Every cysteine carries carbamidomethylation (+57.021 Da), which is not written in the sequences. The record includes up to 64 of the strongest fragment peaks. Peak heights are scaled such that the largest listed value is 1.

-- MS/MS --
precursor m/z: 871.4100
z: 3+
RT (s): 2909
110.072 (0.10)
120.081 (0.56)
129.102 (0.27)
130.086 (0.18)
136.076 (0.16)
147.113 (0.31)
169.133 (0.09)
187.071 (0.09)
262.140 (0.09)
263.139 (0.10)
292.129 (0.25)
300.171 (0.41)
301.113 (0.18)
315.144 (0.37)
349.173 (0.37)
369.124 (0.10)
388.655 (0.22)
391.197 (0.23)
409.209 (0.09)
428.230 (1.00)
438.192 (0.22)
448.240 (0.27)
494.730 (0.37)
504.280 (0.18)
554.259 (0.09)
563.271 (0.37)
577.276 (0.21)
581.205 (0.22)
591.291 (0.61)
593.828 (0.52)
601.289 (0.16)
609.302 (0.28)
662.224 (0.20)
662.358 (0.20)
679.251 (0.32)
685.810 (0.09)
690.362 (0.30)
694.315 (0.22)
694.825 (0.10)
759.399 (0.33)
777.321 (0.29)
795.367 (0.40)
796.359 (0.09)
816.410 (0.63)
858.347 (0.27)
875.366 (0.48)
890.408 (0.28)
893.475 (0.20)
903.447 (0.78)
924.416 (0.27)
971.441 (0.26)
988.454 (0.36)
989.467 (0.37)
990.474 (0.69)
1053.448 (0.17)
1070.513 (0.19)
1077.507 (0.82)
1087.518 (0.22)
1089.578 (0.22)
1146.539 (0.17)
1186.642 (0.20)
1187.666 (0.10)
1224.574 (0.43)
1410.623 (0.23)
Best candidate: LGHCPDPVLVNGEFSSSGPVN[+0.9840]VSDK (good, 90%)
Calculated mass: 2611.2224 Da; Precursor mass error: -5.5 ppm; Intensity explained: 36%; Cleavages seen: 11 of 24; Protein match: C4b-binding protein beta chain (C4BPB, P20851); Location: 78-102; Measured neutral mass: 2611.208 Da; Order not fixed by the main ion series: L1-N11, G12-E13, G18-V20
Assignments: {"imm H": 110.072, "imm F": 120.081, "y1-H2O": 129.102, "y1-NH3": 130.086, "y1": 147.113, "y2": 262.140, "int(NGE)": 301.113, "y3": 349.173, "int(PDPV)": 409.209, "y4": 448.240, "y5": 563.271, "y8": 816.410, "b17-NH3++": 890.408, "y9": 903.447, "y10": 990.474, "y11": 1077.507, "y12": 1224.574, "y14": 1410.623}

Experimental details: organism=Homo sapiens. The sample was digested using trypsin. Fragmentation = HCD.